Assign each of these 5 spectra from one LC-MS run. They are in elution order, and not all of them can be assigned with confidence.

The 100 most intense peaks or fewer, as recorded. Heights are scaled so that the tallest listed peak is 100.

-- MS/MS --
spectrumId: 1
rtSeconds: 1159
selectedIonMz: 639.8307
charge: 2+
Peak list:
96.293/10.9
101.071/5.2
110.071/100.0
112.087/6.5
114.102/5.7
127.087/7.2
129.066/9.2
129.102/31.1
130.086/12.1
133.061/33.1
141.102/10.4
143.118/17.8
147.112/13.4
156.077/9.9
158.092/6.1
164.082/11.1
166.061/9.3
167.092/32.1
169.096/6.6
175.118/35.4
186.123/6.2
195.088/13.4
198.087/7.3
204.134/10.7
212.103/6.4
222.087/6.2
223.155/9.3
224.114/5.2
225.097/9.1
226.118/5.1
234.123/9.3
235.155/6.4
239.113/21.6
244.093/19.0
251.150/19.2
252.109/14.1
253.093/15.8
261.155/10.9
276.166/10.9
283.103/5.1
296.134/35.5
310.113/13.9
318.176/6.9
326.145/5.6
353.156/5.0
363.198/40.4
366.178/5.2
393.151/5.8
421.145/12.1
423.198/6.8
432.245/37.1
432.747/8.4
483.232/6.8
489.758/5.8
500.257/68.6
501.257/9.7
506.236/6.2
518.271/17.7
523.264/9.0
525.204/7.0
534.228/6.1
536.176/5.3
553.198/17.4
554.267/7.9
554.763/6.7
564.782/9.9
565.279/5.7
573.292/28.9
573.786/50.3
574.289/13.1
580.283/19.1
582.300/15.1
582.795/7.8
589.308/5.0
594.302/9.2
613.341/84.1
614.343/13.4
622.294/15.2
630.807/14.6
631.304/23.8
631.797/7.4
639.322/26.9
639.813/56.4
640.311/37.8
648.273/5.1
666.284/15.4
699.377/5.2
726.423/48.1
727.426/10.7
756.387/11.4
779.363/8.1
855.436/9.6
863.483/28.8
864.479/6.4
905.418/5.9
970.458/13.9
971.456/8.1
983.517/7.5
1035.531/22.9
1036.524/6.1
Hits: unassigned

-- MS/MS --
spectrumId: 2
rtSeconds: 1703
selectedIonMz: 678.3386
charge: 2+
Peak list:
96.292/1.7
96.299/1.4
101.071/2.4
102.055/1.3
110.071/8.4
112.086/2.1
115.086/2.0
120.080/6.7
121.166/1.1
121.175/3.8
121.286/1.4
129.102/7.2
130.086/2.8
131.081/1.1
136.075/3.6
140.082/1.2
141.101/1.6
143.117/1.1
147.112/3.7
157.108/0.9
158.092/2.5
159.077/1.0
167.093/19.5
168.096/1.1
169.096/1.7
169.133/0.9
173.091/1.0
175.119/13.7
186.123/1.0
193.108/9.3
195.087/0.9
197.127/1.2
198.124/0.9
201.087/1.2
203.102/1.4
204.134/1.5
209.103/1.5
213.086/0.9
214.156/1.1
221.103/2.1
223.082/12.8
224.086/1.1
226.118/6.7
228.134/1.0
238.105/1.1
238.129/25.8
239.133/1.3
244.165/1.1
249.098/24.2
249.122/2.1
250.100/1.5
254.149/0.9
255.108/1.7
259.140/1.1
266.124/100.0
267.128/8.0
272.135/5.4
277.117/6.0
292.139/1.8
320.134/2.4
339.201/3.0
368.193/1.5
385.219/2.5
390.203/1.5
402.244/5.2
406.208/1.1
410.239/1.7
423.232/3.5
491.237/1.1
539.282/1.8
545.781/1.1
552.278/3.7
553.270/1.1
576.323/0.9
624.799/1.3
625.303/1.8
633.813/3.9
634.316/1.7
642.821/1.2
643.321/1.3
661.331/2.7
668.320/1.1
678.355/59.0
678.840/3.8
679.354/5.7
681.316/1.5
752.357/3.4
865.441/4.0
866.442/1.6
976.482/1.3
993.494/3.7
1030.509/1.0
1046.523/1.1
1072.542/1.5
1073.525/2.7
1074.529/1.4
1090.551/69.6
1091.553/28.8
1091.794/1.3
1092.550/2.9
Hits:
#1 AH[Carbamidomethyl]PQLAEEFTR (prob. 0.70)
#2 something else (prob. 0.30)
Interpreted peaks: 101.071 immonium Q, 102.055 immonium E, 110.071 immonium H, 112.086 immonium R-NH3, 120.080 immonium F, 157.108 y1-H2O, 158.092 y1-NH3, 173.091 internal AE-CO, 175.119 y1, 198.124 internal PQ-CO, 201.087 internal AE, 226.118 internal PQ, 238.129 a2, 239.133 a2 iso1, 249.122 internal FT, 259.140 y2-NH3, 266.124 b2, 267.128 b2 iso1, 277.117 internal EF, 292.139 internal H[Carbamidomethyl]P, 339.201 internal PQL, 406.208 y3-NH3, 410.239 internal PQLA, 423.232 y3, 491.237 b4, 539.282 internal PQLAE, 545.781 y9^2, 552.278 y4, 633.813 y10-H2O^2, 634.316 y10-H2O^2 iso1, 642.821 y10^2, 643.321 y10^2 iso1, 668.320 internal PQLAEE, 681.316 y5, 752.357 y6, 865.441 y7, 866.442 y7 iso1, 976.482 y8-NH3, 993.494 y8, 1072.542 y9-H2O, 1073.525 y9-NH3, 1074.529 y9-NH3 iso1, 1090.551 y9, 1091.553 y9 iso1, 1092.550 y9 iso2

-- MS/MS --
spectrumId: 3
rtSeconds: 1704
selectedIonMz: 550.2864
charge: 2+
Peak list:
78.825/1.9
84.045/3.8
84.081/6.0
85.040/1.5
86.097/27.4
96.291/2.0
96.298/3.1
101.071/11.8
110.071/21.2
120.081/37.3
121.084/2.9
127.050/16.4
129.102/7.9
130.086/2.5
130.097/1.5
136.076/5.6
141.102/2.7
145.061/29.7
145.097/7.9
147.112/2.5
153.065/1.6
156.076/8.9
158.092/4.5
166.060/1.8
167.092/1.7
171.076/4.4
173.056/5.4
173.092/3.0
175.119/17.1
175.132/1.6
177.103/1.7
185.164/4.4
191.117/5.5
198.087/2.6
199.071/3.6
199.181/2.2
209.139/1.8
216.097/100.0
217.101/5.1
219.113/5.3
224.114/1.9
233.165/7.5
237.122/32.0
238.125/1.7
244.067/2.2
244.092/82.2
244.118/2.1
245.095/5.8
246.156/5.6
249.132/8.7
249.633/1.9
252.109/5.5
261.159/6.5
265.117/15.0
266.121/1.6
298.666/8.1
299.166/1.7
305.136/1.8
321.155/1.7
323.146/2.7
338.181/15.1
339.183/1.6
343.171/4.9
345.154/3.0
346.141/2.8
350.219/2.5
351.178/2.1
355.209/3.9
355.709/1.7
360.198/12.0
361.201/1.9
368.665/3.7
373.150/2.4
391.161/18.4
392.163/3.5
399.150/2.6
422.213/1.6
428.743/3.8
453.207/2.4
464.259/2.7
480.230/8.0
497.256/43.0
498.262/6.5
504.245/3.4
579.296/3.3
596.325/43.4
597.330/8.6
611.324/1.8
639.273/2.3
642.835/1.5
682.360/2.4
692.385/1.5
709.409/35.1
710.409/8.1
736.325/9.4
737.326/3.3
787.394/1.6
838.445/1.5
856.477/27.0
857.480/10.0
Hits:
#1 [Carbamidomethyl]-DAFLVHNAR (prob. 0.80)
#2 D[Carbamidomethyl]AFLVHNAR (prob. 0.05)
The fragments leave the site open.
Organism: Escherichia coli
Interpreted peaks, assuming the first: 86.097 immonium L/I, 110.071 immonium H, 120.081 immonium F, 121.084 immonium F iso1, 145.061 a1, 158.092 y1-NH3, 173.056 b1, 175.119 y1, 191.117 internal AF-CO, 216.097 a2, 217.101 a2 iso1, 219.113 internal AF, 224.114 internal HN-CO, 233.165 internal FL-CO, 244.092 b2, 245.095 b2 iso1, 246.156 y2, 249.132 y4^2, 249.633 y4^2 iso1, 252.109 internal HN, 261.159 internal FL, 298.666 y5^2, 299.166 y5^2 iso1, 323.146 internal HNA, 343.171 y3-NH3, 350.219 internal LVH, 351.178 internal VHN, 355.209 y6^2, 355.709 y6^2 iso1, 360.198 y3, 361.201 y3 iso1, 373.150 b3-H2O, 391.161 b3, 392.163 b3 iso1, 422.213 internal VHNA, 428.743 y7^2, 464.259 y8^2, 480.230 y4-NH3, 497.256 y4, 498.262 y4 iso1, 504.245 b4, 579.296 y5-NH3, 596.325 y5, 597.330 y5 iso1, 692.385 y6-NH3, 709.409 y6, 710.409 y6 iso1, 856.477 y7, 857.480 y7 iso1

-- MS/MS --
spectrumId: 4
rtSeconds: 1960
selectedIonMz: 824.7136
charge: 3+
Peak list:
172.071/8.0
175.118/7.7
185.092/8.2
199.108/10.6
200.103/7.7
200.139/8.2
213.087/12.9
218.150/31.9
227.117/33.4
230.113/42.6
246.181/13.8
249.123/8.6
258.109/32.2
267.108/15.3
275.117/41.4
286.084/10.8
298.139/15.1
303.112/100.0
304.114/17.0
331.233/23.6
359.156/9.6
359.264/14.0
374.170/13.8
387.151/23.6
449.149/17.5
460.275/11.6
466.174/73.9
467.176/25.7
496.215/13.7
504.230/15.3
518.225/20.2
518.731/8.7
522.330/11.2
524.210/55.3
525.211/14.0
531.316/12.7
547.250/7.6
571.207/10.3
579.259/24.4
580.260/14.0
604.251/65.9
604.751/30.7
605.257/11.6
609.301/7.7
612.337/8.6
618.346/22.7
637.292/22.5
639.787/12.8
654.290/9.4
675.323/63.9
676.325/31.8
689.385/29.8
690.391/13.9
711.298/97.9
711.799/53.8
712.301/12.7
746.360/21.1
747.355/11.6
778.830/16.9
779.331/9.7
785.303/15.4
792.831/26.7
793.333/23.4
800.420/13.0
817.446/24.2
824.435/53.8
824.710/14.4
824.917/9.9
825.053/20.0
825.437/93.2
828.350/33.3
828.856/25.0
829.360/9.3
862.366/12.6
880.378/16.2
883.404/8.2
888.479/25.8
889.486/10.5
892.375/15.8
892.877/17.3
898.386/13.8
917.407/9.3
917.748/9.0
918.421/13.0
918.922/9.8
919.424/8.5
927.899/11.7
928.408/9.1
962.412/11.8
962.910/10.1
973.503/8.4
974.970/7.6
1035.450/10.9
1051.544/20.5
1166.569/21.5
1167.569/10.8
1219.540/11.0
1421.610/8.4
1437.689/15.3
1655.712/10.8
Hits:
#1 [Carbamidomethyl]-AEEHISSSHGDVDYAQASAELAK (prob. 0.65)
#2 something else (prob. 0.35)
Interpreted peaks: 200.103 internal AQ, 200.139 y2-H2O, 218.150 y2, 230.113 a2, 258.109 b2, 267.108 internal EH, 331.233 y3, 359.156 a3, 387.151 b3, 460.275 y4, 496.215 a4, 518.225 b9^2, 518.731 b9^2 iso1, 524.210 b4, 525.211 b4 iso1, 531.316 y5, 604.251 b11^2, 604.751 b11^2 iso1, 605.257 b11^2 iso2, 609.301 a5, 618.346 y6, 637.292 b5, 689.385 y7, 690.391 y7 iso1, 711.298 b13^2, 711.799 b13^2 iso1, 712.301 b13^2 iso2, 792.831 b14^2, 793.333 b14^2 iso1, 800.420 y8-NH3, 817.446 y8, 824.710 precursor^3, 828.350 b15^2, 828.856 b15^2 iso1, 829.360 b15^2 iso2, 880.378 b8-H2O, 888.479 y9, 889.486 y9 iso1, 892.375 b16^2, 892.877 b16^2 iso1, 898.386 b8, 918.421 y18^2, 918.922 y18^2 iso1, 919.424 y18^2 iso2, 927.899 b17^2, 928.408 b17^2 iso1, 962.412 b18-H2O^2, 962.910 b18-H2O^2 iso1, 974.970 y19^2, 1035.450 b9, 1051.544 y10, 1166.569 y11, 1167.569 y11 iso1, 1421.610 b13, 1437.689 y14, 1655.712 b15

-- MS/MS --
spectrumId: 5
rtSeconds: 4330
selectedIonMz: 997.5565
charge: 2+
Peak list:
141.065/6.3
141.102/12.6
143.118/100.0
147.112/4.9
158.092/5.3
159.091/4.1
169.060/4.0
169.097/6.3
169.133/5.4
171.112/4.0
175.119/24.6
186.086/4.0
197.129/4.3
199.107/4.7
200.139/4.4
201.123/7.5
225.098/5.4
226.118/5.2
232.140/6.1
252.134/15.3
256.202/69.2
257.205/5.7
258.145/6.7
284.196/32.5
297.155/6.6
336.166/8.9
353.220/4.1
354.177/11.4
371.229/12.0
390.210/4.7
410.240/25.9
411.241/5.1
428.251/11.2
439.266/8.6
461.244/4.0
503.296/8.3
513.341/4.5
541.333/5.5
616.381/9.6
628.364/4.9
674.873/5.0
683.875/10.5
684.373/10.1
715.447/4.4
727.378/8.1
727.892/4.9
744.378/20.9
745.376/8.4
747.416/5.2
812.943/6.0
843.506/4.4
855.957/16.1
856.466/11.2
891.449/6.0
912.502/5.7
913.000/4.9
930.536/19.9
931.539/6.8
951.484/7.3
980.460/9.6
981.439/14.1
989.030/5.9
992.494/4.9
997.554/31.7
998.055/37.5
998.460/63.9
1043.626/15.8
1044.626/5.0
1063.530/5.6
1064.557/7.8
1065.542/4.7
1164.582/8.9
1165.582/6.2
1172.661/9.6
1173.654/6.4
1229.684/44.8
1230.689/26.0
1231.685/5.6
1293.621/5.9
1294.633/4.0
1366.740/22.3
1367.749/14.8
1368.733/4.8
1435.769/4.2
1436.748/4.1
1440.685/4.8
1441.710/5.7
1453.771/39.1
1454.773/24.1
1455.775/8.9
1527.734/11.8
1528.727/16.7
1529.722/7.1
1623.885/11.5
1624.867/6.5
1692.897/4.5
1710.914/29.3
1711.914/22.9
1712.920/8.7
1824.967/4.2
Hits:
#1 [Carbamidomethyl]-IISGISHGEISQVLNTLR (prob. 0.85)
#2 something else (prob. 0.15)
Organism: Escherichia coli
Interpreted peaks: 143.118 a1, 158.092 y1-NH3, 171.112 b1, 175.119 y1, 201.123 internal IS, 225.098 internal SH, 256.202 a2, 257.205 a2 iso1, 258.145 internal ISG, 284.196 b2, 353.220 b3-H2O, 371.229 b3, 410.240 b4-H2O, 411.241 b4-H2O iso1, 428.251 b4, 503.296 y4, 513.341 a5, 541.333 b5, 616.381 y5, 628.364 b6, 674.873 y12-H2O^2, 683.875 y12^2, 684.373 y12^2 iso1, 715.447 y6, 727.378 y13^2, 747.416 b7-H2O, 843.506 y7, 855.957 y16^2, 856.466 y16^2 iso1, 912.502 y17^2, 913.000 y17^2 iso1, 930.536 y8, 931.539 y8 iso1, 951.484 b9, 989.030 precursor-NH3^2, 997.554 precursor^2, 998.055 precursor^2 iso1, 1043.626 y9, 1044.626 y9 iso1, 1064.557 b10, 1172.661 y10, 1173.654 y10 iso1, 1229.684 y11, 1230.689 y11 iso1, 1231.685 y11 iso2, 1366.740 y12, 1367.749 y12 iso1, 1435.769 y13-H2O, 1436.748 y13-NH3, 1453.771 y13, 1454.773 y13 iso1, 1455.775 y13 iso2, 1623.885 y15, 1692.897 y16-H2O, 1710.914 y16, 1711.914 y16 iso1, 1712.920 y16 iso2

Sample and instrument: Organism of origin: Escherichia coli. The digestion used trypsin. Instrument: Q Exactive; fragmentation: HCD.